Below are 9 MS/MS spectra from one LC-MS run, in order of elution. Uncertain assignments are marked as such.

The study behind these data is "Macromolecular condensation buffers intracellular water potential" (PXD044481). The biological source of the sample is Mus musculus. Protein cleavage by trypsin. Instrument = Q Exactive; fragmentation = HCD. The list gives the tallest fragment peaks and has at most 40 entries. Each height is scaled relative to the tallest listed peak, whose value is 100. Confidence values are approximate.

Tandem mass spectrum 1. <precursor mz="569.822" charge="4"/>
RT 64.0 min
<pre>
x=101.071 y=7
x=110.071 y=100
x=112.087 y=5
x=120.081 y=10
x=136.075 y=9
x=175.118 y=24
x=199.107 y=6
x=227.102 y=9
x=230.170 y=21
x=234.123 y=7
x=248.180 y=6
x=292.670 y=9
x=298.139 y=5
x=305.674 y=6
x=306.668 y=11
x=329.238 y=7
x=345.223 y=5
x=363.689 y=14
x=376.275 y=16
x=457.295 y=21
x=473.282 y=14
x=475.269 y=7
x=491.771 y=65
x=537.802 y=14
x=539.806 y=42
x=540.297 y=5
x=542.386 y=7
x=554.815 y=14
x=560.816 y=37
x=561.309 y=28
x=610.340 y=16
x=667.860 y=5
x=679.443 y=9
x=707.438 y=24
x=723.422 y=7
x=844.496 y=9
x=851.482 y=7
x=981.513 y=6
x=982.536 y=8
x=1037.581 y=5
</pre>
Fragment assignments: 175.118 [y1 +R], 345.223 [y3 +VA], 473.282 [y4 +Q], 610.340 [y5 +H], 305.674 [y5++], 723.422 [y6 +I], 851.482 [y7 +Q], 1037.581 [y9 +SV], 554.815 [y10++ +A], 667.860 [y12++ +PE], 329.238 [b1 +[TMT6plex]-V], 457.295 [b2 +Q], 707.438 [b4 +IH], 844.496 [b5 +H], 542.386 [a3], 679.443 [a4], 199.107 [PE-CO internal], 227.102 [PE internal], 298.139 [PEA internal], 101.071 [imm(Q)], 110.071 [imm(H)], 112.087 [imm(R-NH3)], 230.170 [tag ion]
Top candidate: [TMT6plex]-VQIHHPPEASVQIHQVAR isolated at M+1
Conf.: 0.99
Mods: a TMT 6/10/11-plex tag on the N-terminus
Share of listed intensity explained: 53%
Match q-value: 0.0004

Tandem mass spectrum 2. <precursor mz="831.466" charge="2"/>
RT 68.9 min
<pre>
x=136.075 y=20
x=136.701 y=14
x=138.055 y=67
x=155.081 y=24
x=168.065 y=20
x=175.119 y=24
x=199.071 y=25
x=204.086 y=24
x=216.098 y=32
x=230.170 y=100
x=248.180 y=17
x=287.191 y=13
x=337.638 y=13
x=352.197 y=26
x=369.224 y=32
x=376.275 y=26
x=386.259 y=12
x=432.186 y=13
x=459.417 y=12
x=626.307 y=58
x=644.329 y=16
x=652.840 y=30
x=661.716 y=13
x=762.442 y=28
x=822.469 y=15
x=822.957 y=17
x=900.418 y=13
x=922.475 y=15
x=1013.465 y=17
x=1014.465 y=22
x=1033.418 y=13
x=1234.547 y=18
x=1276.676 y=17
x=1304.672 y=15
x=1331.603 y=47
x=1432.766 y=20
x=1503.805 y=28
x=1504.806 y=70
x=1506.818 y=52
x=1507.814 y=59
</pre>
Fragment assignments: 376.275 [y1 +K[TMT6plex]], 1276.676 [y9], 287.191 [b1 +[TMT6plex]-G], 386.259 [b2 +V], 922.475 [b7], 822.469 [precursor-H2O++], 822.957 [precursor-NH3++], 230.170 [tag ion]
Top candidate: [TMT6plex]-GVSQAVEHINK[TMT6plex] with a sodium ion in place of a proton (+21.982 Da); the site is not settled
Conf.: 0.30

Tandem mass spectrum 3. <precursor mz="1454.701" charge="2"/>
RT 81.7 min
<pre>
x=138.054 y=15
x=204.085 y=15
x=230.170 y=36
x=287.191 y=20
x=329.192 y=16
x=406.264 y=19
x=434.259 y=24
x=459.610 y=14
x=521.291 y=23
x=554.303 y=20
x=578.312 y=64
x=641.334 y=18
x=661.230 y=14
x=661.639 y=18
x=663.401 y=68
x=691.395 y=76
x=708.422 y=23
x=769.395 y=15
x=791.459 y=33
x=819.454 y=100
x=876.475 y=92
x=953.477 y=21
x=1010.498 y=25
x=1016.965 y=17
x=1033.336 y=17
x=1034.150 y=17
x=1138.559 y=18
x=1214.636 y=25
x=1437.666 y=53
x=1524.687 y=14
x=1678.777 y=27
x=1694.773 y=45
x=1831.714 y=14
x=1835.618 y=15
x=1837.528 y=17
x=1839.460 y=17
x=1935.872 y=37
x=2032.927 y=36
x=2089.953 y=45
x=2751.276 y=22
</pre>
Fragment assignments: 329.192 [y3 +GPR], 554.303 [y6 +GPA], 641.334 [y7 +S], 769.395 [y9 +GA], 953.477 [y11 +PS], 1010.498 [y12 +G], 1138.559 [y13 +Q], 1437.666 [y16 +P[Oxidation]GE], 1524.687 [y17 +S], 1694.773 [y19 +P[Oxidation]G], 1935.872 [y22 +PGS], 2032.927 [y23 +P], 1016.965 [y23++], 2089.953 [y24 +G], 287.191 [b1 +[TMT6plex]-G], 434.259 [b2 +F], 521.291 [b3 +S], 578.312 [b4 +G], 691.395 [b5 +L], 819.454 [b6 +Q], 876.475 [b7 +G], 1214.636 [b11], 406.264 [a2], 663.401 [a5], 791.459 [a6], 230.170 [tag ion]
Top candidate: [TMT6plex]-GFSGLQGPPGSP[Oxidation]GSP[Oxidation]GEQGPSGASGPAGPR
Conf.: 0.70

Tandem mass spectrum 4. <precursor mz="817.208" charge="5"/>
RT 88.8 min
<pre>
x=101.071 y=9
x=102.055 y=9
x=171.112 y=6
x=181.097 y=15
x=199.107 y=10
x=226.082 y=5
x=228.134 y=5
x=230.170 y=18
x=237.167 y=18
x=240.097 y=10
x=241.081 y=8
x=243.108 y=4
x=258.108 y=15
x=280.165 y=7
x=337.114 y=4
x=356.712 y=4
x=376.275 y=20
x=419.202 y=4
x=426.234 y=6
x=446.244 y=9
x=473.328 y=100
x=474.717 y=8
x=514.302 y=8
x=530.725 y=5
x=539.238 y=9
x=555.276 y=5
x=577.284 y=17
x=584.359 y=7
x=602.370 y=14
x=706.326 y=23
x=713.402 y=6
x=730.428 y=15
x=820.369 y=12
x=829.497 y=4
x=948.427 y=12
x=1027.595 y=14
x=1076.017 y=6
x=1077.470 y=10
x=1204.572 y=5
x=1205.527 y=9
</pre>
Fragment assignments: 376.275 [y1 +K[TMT6plex]], 473.328 [y2 +P], 237.167 [y2++], 602.370 [y3 +E], 730.428 [y4 +Q], 829.497 [y5 +V], 1027.595 [y7 +PT], 514.302 [y7++], 446.244 [b2 +[TMT6plex]-SE], 577.284 [b3 +M], 706.326 [b4 +E], 820.369 [b5 +N], 948.427 [b6 +Q], 1077.470 [b7 +E], 1205.527 [b8 +Q], 584.359 [y3-H2O], 713.402 [y4-NH3], 356.712 [y4-H2O++], 171.112 [PT-CO internal], 181.097 [PT-H2O internal], 199.107 [PT internal], 228.134 [VQ internal], 240.097 [QE-H2O internal], 243.108 [NQ internal], 258.108 [QE internal], 426.234 [PTVQ internal], 555.276 [PTVQE internal], 101.071 [imm(Q)], 102.055 [imm(E)], 230.170 [tag ion]
Top candidate: [TMT6plex]-SEMENQEQIEESK[TMT6plex]EQESSSGGSLAPTVQEPK[TMT6plex] isolated at M+2
Conf.: 0.85
Mods: a TMT 6/10/11-plex tag on the N-terminus, a TMT 6/10/11-plex tag on K13 and a TMT 6/10/11-plex tag on K31
Share of listed intensity explained: 87%
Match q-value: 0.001

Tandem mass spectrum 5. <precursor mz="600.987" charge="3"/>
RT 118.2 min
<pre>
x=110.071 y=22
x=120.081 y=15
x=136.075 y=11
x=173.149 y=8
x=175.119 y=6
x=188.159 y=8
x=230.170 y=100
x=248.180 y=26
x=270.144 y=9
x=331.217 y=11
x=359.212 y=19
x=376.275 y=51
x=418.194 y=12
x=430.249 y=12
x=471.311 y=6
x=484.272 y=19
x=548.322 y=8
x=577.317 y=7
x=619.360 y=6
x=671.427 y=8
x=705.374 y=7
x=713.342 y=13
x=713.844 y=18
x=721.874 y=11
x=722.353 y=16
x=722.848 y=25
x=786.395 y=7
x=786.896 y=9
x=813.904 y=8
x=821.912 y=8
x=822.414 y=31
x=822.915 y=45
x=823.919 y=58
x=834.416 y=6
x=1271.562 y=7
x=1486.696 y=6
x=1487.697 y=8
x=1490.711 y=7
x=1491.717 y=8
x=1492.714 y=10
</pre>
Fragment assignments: -
Top candidate: unidentified

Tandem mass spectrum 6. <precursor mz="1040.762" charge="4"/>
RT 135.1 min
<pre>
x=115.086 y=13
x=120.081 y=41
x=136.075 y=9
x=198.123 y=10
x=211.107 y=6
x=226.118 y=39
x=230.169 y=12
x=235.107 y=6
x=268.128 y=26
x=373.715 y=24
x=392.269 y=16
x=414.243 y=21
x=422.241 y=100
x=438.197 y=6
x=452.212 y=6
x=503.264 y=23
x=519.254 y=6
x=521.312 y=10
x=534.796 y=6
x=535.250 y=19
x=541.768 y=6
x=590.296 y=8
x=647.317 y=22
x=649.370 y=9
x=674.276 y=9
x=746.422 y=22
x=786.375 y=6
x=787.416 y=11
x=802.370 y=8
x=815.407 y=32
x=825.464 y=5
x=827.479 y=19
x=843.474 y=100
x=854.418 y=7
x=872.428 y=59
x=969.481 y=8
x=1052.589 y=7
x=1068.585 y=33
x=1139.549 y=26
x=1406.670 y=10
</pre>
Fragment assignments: -
Top candidate: unassigned

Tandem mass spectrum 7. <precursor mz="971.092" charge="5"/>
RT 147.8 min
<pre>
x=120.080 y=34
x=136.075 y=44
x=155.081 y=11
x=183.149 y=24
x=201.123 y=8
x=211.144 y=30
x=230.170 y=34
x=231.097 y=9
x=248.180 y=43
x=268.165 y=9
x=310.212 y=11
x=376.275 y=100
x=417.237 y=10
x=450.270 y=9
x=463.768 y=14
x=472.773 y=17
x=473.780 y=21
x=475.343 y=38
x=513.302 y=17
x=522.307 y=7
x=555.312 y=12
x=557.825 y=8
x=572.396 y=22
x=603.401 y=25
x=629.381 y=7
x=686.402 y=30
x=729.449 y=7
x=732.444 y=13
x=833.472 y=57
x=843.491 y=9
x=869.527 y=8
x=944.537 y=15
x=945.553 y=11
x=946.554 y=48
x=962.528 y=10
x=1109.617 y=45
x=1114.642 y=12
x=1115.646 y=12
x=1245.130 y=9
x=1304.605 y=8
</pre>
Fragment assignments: 376.275 [y1 +K[TMT6plex]], 475.343 [y2 +V], 603.401 [y3 +Q], 732.444 [y4 +E], 962.528 [y6 +ET], 629.381 [b5], 686.402 [b6 +G], 833.472 [b7 +F], 946.554 [b8 +I], 1109.617 [b9 +Y], 155.081 [PG internal], 183.149 [PL-CO internal], 201.123 [SI internal], 211.144 [PL internal], 231.097 [TE internal], 268.165 [PGL internal], 310.212 [PLV internal], 120.080 [imm(F)], 136.075 [imm(Y)], 230.170 [tag ion]
Top candidate: [TMT6plex]-ASIGAGFIYPLVGTMSTMPGLPTRPC[Carbamidomethyl]FYDIDLDTETEQVK[TMT6plex] isolated at M+2
Conf.: 0.90
Mods: a TMT 6/10/11-plex tag on the N-terminus, carbamidomethylation on C26 and a TMT 6/10/11-plex tag on K40
Share of listed intensity explained: 68%
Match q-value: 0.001

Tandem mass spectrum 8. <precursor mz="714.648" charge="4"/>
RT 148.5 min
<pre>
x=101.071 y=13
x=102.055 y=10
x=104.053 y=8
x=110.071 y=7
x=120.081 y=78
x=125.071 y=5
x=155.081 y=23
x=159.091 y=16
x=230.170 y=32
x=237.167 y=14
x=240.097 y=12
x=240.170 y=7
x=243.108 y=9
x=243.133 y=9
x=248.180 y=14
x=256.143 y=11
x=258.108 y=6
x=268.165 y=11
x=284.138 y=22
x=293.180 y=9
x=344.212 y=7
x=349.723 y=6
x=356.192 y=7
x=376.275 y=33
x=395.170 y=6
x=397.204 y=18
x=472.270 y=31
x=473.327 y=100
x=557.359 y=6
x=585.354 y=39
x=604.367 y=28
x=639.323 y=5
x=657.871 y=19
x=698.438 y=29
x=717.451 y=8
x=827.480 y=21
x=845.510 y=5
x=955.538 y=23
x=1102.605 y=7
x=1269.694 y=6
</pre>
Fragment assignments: 376.275 [y1 +K[TMT6plex]], 473.327 [y2 +P], 237.167 [y2++], 604.367 [y3 +M], 717.451 [y4 +I], 845.510 [y5 +Q], 344.212 [b1 +[TMT6plex]-N], 472.270 [b2 +Q], 585.354 [b3 +L], 698.438 [b4 +L], 827.480 [b5 +E], 955.538 [b6 +Q], 1102.605 [b7 +F], 557.359 [a3], 155.081 [PG internal], 240.097 [EQ-H2O internal], 243.108 [NQ internal], 243.133 [LE internal], 256.143 [PW-CO internal], 258.108 [EQ internal], 268.165 [PGI internal], 284.138 [PW internal], 356.192 [LNQ internal], 397.204 [PGIE internal], 639.323 [PWLNQ internal], 101.071 [imm(Q)], 102.055 [imm(E)], 104.053 [imm(M)], 120.081 [imm(F)], 159.091 [imm(W)], 230.170 [tag ion]
Top candidate: [TMT6plex]-NQLLEQFPGIEPWLNQIMPK[TMT6plex] isolated at M+2
Conf.: 0.90
Close rivals: [TMT6plex]-NQLLEQFPGIEPWLN[Deamidated]QIMPK[TMT6plex] isolated at M+1 0.05
Mods: a TMT 6/10/11-plex tag on the N-terminus and a TMT 6/10/11-plex tag on K20
Share of listed intensity explained: 89%
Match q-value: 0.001

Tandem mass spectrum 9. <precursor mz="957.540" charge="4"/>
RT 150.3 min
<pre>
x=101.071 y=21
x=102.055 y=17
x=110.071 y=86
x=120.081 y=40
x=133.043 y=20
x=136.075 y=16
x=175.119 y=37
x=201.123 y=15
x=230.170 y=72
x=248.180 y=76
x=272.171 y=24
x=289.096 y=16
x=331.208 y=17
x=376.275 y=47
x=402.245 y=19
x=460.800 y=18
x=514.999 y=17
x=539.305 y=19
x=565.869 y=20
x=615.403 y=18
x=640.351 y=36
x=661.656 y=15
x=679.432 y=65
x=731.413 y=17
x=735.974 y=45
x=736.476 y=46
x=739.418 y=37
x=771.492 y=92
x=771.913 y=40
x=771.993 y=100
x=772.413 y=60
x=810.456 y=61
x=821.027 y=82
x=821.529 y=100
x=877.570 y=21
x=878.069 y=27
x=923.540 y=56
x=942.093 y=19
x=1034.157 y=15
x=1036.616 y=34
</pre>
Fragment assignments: 175.119 [y1 +R], 331.208 [y3 +GV], 402.245 [y4 +A], 539.305 [y5 +H], 640.351 [y6 +T], 739.418 [y7 +V], 810.456 [y8 +A], 923.540 [y9 +L], 1036.616 [y10 +L], 460.800 [b4++], 565.869 [b6++ +PI], 615.403 [b7++ +V], 679.432 [b8++ +Q], 735.974 [b9++ +I], 771.492 [b10++ +A], 821.027 [b11++ +V], 877.570 [b12++ +I], 942.093 [b13++ +E], 201.123 [SL internal], 289.096 [C[Carbamidomethyl]Q internal], 101.071 [imm(Q)], 102.055 [imm(E)], 110.071 [imm(H)], 120.081 [imm(F)], 133.043 [imm(C(cam))], 230.170 [tag ion], 736.476 [b9++ iso1], 771.993 [b10++ iso1], 821.529 [b11++ iso1], 878.069 [b12++ iso1]
Top candidate: [TMT6plex]-SVFK[TMT6plex]PIVQIAVIESSESLDC[Carbamidomethyl]QLLAVTHAGVR isolated at M+2
Conf.: 0.98
Mods: a TMT 6/10/11-plex tag on the N-terminus, a TMT 6/10/11-plex tag on K4 and carbamidomethylation on C20
Share of listed intensity explained: 79%
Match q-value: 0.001